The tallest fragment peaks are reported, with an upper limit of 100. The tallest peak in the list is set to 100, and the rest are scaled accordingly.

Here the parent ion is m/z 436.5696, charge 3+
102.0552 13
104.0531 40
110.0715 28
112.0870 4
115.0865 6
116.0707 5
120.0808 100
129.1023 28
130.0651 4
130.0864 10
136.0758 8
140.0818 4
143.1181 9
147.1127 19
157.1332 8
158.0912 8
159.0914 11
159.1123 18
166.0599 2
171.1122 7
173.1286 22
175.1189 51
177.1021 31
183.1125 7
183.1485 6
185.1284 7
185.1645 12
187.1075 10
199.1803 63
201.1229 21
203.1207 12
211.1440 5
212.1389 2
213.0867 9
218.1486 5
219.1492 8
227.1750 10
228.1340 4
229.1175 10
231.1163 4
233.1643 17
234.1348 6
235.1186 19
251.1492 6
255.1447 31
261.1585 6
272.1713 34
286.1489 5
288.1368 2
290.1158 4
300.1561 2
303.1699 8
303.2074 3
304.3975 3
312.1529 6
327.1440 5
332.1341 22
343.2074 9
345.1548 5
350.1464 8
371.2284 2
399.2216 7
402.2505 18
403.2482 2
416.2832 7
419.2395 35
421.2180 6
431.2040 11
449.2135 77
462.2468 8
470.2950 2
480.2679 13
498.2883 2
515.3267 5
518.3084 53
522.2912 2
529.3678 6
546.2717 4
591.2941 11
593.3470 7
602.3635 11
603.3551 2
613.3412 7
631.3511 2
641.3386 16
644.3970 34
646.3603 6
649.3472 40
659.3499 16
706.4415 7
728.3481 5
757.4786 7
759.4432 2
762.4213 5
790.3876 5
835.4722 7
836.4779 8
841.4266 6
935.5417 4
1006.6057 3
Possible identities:
1. HPDVPLMVFPR, firm, 99%
PTMs: none
Formula: C61H94N16O14S
Bonds covered: 9 of 10
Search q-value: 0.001
Source protein: Uroporphyrinogen decarboxylase (URO-D) domain-containing protein (PCOR1329_LOCUS36692, A0ABN9T8T9)
Precursor neutral mass: 1306.687 Da
Marked peaks:
| m/z | ion |
|---|---|
| 104.05 | immonium M |
| 110.07 | immonium H |
| 112.09 | immonium R-NH3 |
| 120.08 | immonium F |
| 158.09 | y(1)-NH3 |
| 175.12 | y(1) |
| 183.15 | PL-CO internal |
| 203.12 | MV-CO internal |
| 211.14 | PL internal |
| 213.09 | PD internal |
| 231.12 | MV internal |
| 235.12 | b(2) |
| 255.14 | y(2)-NH3 |
| 272.17 | y(2) |
| 312.15 | PDV internal |
| 332.13 | b(3)-H2O |
| 350.15 | b(3) |
| 419.24 | y(3) |
| 421.22 | a(4) |
| 431.20 | b(4)-H2O |
| 449.21 | b(4) |
| 518.31 | y(4) |
| 522.29 | PDVPL internal |
| 546.27 | b(5) |
| 631.35 | a(6) |
| 641.34 | b(6)-H2O |
| 649.35 | y(5) |
| 659.35 | b(6) |
| 790.39 | b(7) |

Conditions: The sample was obtained from Prorocentrum donghaiense. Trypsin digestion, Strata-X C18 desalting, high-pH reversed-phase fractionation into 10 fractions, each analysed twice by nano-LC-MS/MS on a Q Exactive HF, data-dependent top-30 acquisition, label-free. Conditions of this sample: material: cells (field phytoplankton); setting: coastal sea, dinoflagellate bloom area; extract: tryptic peptides, high-pH reversed-phase fraction. Peptides were produced with trypsin as the protease. Fragment spectra were generated by HCD and measured on Q Exactive HF.